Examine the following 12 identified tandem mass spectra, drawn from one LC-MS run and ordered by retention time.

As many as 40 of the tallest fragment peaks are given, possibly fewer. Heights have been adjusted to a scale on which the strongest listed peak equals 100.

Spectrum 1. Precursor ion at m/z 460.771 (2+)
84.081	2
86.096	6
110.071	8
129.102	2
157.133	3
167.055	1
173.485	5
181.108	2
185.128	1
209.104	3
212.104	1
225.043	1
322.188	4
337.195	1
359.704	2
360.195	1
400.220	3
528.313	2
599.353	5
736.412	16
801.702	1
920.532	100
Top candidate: ALHAKPNGL
Certainty: secure, 99%
Modifications: none | Cleavages seen: 4 of 8 | Organism: Homo sapiens | Order not fixed by the main ion series: A1-L2, P6-L9
What each peak is:
400.220 → y4
528.313 → y5 +K
599.353 → y6 +A
736.412 → y7 +H
185.128 → b2 +AL
322.188 → b3 +H
360.195 → y7-NH3 2+
157.133 → a2
920.532 → precursor
84.081 → imm. K-NH3
86.096 → imm. L/I
110.071 → imm. H

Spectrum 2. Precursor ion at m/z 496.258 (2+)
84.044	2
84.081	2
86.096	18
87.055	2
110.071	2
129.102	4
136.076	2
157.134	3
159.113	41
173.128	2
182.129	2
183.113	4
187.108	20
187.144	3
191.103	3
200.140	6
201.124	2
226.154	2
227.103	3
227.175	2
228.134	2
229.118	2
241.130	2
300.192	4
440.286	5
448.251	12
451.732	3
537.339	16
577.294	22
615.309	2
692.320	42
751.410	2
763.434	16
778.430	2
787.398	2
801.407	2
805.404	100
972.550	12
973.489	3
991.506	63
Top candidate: SVLDETRTA
Certainty: secure, 99%
Modifications: none | Cleavages seen: 6 of 8 | Organism: Homo sapiens | Order not fixed by the main ion series: S1-V2, T6-R7
What each peak is:
191.103 → y2 +TA
448.251 → y4 +TR
577.294 → y5 +E
692.320 → y6 +D
805.404 → y7 +L
187.108 → b2 +SV
300.192 → b3 +L
801.407 → b7
451.732 → b8 2+ +T
787.398 → y7-H2O
159.113 → a2
991.506 → precursor
201.124 → internal LD-CO
229.118 → internal LD
84.044 → imm. E-H2O
86.096 → imm. L/I

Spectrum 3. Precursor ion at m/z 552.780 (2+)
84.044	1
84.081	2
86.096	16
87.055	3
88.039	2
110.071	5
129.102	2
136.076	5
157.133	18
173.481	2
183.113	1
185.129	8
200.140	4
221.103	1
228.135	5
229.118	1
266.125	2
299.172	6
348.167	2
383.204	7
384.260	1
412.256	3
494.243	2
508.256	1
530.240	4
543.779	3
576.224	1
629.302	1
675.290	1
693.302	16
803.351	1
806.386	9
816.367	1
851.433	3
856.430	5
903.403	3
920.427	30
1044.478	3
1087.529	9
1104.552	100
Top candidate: ALNLYM(ox)HQV
Certainty: secure, 99%
Modifications: oxidation on M6 | Cleavages seen: 6 of 8 | Organism: Homo sapiens | Order not fixed by the main ion series: A1-L2, H7-Q8
What each peak is:
383.204 → y3 +HQV
530.240 → y4 +M(ox)
693.302 → y5 +Y
806.386 → y6 +L
920.427 → y7 +N
185.129 → b2 +AL
299.172 → b3 +N
412.256 → b4 +L
494.243 → b8 2+
228.135 → y2-H2O
229.118 → y2-NH3
629.302 → y5-CH4SO
856.430 → y7-CH4SO
903.403 → y7-NH3
157.133 → a2
384.260 → a4
543.779 → precursor-H2O 2+
1104.552 → precursor
266.125 → internal HQ
576.224 → internal YM(ox)HQ
84.044 → imm. Q-NH3
86.096 → imm. L/I
87.055 → imm. N
110.071 → imm. H
136.076 → imm. Y

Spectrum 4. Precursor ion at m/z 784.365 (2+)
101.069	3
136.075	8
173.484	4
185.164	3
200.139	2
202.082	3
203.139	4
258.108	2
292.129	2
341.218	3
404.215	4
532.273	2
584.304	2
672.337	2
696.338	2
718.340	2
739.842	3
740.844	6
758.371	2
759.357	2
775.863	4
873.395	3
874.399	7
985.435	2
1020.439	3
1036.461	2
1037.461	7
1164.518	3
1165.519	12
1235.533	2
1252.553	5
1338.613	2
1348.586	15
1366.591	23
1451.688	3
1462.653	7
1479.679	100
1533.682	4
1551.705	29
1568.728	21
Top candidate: VLQENSSDYQSNLA
Certainty: secure, 99%
Modifications: none | Cleavages seen: 7 of 13 | Organism: Homo sapiens | Order not fixed by the main ion series: V1-Q3, E4-N5, S11-N12, L13-A14
What each peak is:
203.139 → y2 +LA
404.215 → y4 +SN
532.273 → y5 +Q
341.218 → b3 +VLQ
584.304 → b5 +EN
758.371 → b7 +SS
873.395 → b8 +D
1036.461 → b9 +Y
1164.518 → b10 +Q
185.164 → a2
136.075 → imm. Y

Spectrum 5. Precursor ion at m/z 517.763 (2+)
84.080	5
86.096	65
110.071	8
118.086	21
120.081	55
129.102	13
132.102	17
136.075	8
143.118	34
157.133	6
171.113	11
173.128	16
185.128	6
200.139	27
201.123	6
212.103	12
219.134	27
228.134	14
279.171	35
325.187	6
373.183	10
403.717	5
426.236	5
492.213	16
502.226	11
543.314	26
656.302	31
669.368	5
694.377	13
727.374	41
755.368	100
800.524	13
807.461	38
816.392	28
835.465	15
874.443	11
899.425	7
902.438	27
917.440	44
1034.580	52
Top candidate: GISSM(ox)PNITV
Certainty: probable, 90%
Modifications: oxidation on M5 | Cleavages seen: 4 of 9 | Organism: Homo sapiens | Order not fixed by the main ion series: G1-I2, S3-M5, P6-I8
What each peak is:
118.086 → y1 +V
219.134 → y2 +T
543.314 → y5 +PNI
171.113 → b2 +GI
492.213 → b5 +SSM(ox)
816.392 → b8 +PNI
917.440 → b9 +T
201.123 → y2-H2O
899.425 → b9-H2O
143.118 → a2
325.187 → internal PNI
426.236 → internal PNIT
86.096 → imm. L/I

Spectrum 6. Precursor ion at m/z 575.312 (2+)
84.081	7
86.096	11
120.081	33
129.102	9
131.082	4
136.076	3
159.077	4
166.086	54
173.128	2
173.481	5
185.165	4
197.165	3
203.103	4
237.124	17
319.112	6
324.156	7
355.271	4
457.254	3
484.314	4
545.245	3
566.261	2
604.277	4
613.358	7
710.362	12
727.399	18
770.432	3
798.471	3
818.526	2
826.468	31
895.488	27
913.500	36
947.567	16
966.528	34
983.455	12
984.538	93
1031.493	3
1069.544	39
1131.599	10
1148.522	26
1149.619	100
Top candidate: KLLEENVSAF
Certainty: secure, 99%
Modifications: none | Cleavages seen: 7 of 9 | Organism: Homo sapiens | Order not fixed by the main ion series: K1-L3
What each peak is:
166.086 → y1 +F
237.124 → y2 +A
324.156 → y3 +S
355.271 → b3 +KLL
484.314 → b4 +E
613.358 → b5 +E
727.399 → b6 +N
826.468 → b7 +V
913.500 → b8 +S
457.254 → b8 2+
984.538 → b9 +A
895.488 → b8-H2O
966.528 → b9-H2O
798.471 → a7
1149.619 → precursor
131.082 → internal SA-CO
159.077 → internal SA
84.081 → imm. K-NH3
86.096 → imm. L/I
120.081 → imm. F

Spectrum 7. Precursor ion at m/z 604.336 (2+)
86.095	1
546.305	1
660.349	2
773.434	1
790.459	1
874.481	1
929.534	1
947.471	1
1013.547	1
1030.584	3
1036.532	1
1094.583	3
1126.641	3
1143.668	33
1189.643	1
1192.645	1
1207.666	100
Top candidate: RLFENLRM(ox)L
Certainty: probable, 90%
Modifications: oxidation on M8 | Cleavages seen: 4 of 8 | Order not fixed by the main ion series: R1-E4, M8-L9
What each peak is:
546.305 → b4
660.349 → b5 +N
773.434 → b6 +L
929.534 → b7 +R
874.481 → y7-CH4SO
1207.666 → precursor
86.095 → imm. L/I

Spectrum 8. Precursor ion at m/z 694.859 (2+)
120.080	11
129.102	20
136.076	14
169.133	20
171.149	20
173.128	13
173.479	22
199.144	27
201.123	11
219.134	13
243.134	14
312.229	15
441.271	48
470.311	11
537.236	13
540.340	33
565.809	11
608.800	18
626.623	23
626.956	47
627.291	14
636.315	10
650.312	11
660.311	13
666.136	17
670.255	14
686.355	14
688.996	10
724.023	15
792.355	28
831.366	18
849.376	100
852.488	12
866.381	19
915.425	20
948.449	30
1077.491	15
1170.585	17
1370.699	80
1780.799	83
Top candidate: VVLEVGPGTGNM(ox)TV
Certainty: secure, 99%
Modifications: oxidation on M12 | Cleavages seen: 7 of 13 | Organism: Homo sapiens | Order not fixed by the main ion series: P7-T9, G10-M12, T13-V14
What each peak is:
219.134 → y2 +TV
537.236 → y5 +GNM(ox)
792.355 → y8 +PGT
849.376 → y9 +G
948.449 → y10 +V
1077.491 → y11 +E
199.144 → b2 +VV
312.229 → b3 +L
441.271 → b4 +E
540.340 → b5 +V
852.488 → b9
1170.585 → b12 +GNM(ox)
201.123 → y2-H2O
831.366 → y9-H2O
171.149 → a2
243.134 → internal LE

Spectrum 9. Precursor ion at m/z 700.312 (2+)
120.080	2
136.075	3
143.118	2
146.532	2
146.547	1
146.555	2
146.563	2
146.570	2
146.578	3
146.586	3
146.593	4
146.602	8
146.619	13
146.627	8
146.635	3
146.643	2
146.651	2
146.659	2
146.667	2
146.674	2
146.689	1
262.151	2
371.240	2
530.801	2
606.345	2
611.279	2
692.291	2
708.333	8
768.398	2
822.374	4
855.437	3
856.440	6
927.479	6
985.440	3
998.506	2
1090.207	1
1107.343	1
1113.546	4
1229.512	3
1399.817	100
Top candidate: GLDEYNPFSDSR
Certainty: probable, 90%
Modifications: none | Cleavages seen: 6 of 11 | Organism: Homo sapiens | Order not fixed by the main ion series: G1-L2, D3-E4, F8-D10, S11-R12
What each peak is:
262.151 → y2 +SR
611.279 → y5 +FSD
708.333 → y6 +P
822.374 → y7 +N
985.440 → y8 +Y
1229.512 → y10 +DE
692.291 → b6
143.118 → a2
120.080 → imm. F
136.075 → imm. Y

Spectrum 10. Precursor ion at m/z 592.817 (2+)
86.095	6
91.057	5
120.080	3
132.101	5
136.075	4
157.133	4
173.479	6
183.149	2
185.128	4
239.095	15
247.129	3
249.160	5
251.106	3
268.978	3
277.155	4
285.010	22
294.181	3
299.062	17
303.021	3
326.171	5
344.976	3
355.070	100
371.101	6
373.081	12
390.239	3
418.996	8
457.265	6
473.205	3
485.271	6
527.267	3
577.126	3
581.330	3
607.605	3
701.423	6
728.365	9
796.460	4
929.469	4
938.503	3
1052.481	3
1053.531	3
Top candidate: ALAPDLM(ox)PLDL
Certainty: secure, 99%
Modifications: oxidation on M7 | Cleavages seen: 6 of 10 | Organism: Homo sapiens | Order not fixed by the main ion series: A1-L2, P4-L6, P8-L9
What each peak is:
132.101 → y1 +L
247.129 → y2 +D
457.265 → y4 +PL
929.469 → y8
185.128 → b2 +AL
581.330 → b6
728.365 → b7 +M(ox)
938.503 → b9 +PL
1053.531 → b10 +D
157.133 → a2
86.095 → imm. L/I
Probably mixed in: YILPTLPQQL, charge 2, m/z 593.35; its peaks: b2 277.155, b3 390.239, y4 485.271, b6 701.423, y7 796.460

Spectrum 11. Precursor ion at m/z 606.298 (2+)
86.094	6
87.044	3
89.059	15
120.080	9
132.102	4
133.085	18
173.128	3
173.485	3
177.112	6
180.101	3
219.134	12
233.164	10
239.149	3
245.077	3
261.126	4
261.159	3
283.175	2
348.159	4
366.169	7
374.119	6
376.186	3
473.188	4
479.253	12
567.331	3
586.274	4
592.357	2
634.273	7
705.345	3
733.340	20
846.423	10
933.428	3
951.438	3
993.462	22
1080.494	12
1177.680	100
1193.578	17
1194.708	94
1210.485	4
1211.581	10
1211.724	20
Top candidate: FIDEEVLM(ox)SL
Certainty: secure, 99%
Modifications: oxidation on M8 | Cleavages seen: 7 of 9 | Organism: Homo sapiens | Order not fixed by the main ion series: F1-I2
What each peak is:
132.102 → y1 +L
219.134 → y2 +S
366.169 → y3 +M(ox)
479.253 → y4 +L
951.438 → y8
261.159 → b2 +FI
376.186 → b3 +D
634.273 → b5 +EE
733.340 → b6 +V
846.423 → b7 +L
993.462 → b8 +M(ox)
1080.494 → b9 +S
348.159 → y3-H2O
933.428 → y8-H2O
233.164 → a2
705.345 → a6
1211.581 → precursor
374.119 → internal DEE
473.188 → internal DEEV
86.094 → imm. L/I
120.080 → imm. F

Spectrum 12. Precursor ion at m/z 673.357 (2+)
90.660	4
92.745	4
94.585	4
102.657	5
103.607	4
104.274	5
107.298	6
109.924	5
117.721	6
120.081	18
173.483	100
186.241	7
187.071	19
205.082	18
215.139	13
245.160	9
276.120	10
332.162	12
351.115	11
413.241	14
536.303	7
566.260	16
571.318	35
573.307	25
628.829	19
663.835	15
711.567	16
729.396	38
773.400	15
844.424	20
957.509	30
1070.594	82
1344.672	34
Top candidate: ALM(ox)LQGVDLLADA
Certainty: secure, 99%
Modifications: oxidation on M3 | Cleavages seen: 7 of 12 | Organism: Homo sapiens | Order not fixed by the main ion series: A1-M3, L4-Q5, G6-V7, D12-A13
What each peak is:
205.082 → y2 +DA
276.120 → y3 +A
773.400 → y8
332.162 → b3 +ALM(ox)
573.307 → b5 +LQ
729.396 → b7 +GV
844.424 → b8 +D
957.509 → b9 +L
1070.594 → b10 +L
187.071 → y2-H2O
413.241 → internal DLLA

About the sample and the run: Source organism: Homo sapiens. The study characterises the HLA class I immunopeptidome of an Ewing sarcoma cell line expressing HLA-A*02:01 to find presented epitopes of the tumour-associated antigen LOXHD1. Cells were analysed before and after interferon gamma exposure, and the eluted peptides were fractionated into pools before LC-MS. Recorded for this sample: run type: fraction series; strain: SK-N-MC expressing HLA-A*02:01; material: cells; health: Ewing sarcoma; treatment: untreated; extract: HLA class I peptides (bb7.2 immunoprecipitation); fraction: 2. The peptides went into the measurement without being digested by a protease. Spectra were acquired on Orbitrap Fusion.